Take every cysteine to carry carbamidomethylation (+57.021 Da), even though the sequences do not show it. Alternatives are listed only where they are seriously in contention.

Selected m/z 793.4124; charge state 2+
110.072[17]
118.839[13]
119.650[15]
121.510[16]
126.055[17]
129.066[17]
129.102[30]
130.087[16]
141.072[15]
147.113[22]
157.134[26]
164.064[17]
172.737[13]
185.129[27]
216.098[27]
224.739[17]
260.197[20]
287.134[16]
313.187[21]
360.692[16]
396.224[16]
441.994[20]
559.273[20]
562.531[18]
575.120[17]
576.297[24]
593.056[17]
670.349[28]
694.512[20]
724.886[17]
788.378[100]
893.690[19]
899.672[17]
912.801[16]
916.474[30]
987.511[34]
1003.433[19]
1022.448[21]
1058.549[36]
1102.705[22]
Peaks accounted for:
129.10	y1-H2O
130.09	y1-NH3
147.11	y1
157.13	a2
185.13	b2
216.10	internal QS
260.20	y2
287.13	internal SQA
313.19	b3
559.27	y5-NH3
576.30	y5
670.35	b7
788.38	y7
916.47	y8
987.51	y9
1058.55	y10
First choice: ALQSQAAKPDDSNLK, probability 99%
Mods: none
Precursor mass error: -0.3 ppm
Share of listed intensity explained: 54%
Protein: Hook microtubule-tethering protein 1 (HOOK1, A0A671VY13)
Position in protein: 535-549
Order not fixed by the main ion series: A1-L2, S4-Q5, P9-D10, D11-N13

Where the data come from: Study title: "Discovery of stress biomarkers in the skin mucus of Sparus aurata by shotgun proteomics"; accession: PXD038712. Sample origin: Sparus aurata. Sample conditions: material: skin mucus; treatment: hypoxia. Enzymatic digestion was performed using trypsin. These spectra were measured on Q Exactive.